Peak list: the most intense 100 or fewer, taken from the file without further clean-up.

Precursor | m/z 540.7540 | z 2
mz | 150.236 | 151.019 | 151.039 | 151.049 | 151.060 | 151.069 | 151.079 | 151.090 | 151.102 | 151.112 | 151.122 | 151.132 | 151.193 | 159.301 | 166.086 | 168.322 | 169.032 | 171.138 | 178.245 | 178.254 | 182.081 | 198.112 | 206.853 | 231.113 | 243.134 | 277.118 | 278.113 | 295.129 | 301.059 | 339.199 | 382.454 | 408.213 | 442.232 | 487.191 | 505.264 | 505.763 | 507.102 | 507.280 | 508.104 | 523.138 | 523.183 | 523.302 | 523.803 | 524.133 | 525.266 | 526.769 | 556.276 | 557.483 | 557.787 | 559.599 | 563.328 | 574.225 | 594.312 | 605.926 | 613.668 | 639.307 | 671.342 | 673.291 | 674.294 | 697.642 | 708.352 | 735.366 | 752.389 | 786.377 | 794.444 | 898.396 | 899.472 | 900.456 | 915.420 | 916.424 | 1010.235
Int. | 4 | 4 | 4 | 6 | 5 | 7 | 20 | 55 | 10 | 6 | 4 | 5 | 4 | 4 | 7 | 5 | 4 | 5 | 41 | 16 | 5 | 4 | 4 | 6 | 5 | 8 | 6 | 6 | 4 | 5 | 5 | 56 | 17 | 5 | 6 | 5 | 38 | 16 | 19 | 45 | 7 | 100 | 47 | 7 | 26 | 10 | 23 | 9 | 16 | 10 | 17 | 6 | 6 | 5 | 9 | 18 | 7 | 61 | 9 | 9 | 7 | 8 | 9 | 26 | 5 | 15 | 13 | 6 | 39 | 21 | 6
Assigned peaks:
166.086	y1
295.129	y2
408.213	y3
507.280	y4
594.312	y5
708.352	y6
487.191	b4
574.225	b5
673.291	b6
786.377	b7
915.420	b8
277.118	y2-H2O
898.396	b8-NH3
674.294	b6 iso1
916.424	b8 iso1
Top candidate: GEWNSVLEF 0.99
Modifications: none | Theoretical neutral mass: 1079.4924 Da | Share of listed intensity explained: 28% | Protein match: Oxysterol-binding protein-related protein 11 (OSBPL11, Q9BXB4) | Location: 633-641

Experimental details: Species sampled: Homo sapiens. Experimental condition: material: CD34-enriched hematopoietic progenitor cells from mobilized blood; clinical group: benign (no hematological malignancy); extract: HLA class I peptides (W6/32 immunoaffinity); method: nano-LC-MS/MS, Orbitrap Fusion Lumos, CID, positive. Prep note: protease digestion skipped. Fragmentation by CID.